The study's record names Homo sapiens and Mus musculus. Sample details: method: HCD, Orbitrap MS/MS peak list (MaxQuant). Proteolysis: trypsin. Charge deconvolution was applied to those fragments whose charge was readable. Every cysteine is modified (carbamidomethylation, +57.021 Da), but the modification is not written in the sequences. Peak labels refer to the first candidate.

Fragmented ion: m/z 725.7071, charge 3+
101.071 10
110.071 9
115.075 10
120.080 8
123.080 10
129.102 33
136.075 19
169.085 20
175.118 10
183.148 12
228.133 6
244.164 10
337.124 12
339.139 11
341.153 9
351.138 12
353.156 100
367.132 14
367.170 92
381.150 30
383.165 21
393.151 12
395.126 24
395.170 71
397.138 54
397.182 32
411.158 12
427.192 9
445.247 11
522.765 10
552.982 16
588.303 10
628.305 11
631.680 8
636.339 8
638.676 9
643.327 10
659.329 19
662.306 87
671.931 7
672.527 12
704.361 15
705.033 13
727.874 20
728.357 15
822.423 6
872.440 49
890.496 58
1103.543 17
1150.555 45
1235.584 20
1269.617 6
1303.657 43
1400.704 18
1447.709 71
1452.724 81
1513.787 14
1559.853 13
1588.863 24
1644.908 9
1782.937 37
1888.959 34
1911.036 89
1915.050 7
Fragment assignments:
mz,ion
175.118,y1 +R
662.306,y6
872.440,y8 +PI
1103.543,b10
1303.657,b12 +VT
1400.704,b13 +P
1513.787,b14 +I
643.327,b12-H2O++
ID: SGM[Oxidation]KIGRIEDVTPIPSDSTR
Probability correct: 90%
Other possibilities: none
Modified residues: oxidation on M3
Chemical formula: C90H155N27O33S
Error: -0.3 ppm
Explained intensity: 16%
Bonds covered: 5 of 19
Observed mass: 2174.099 Da
Residues the ladder does not order: S1-D10, V11-T12, P15-T19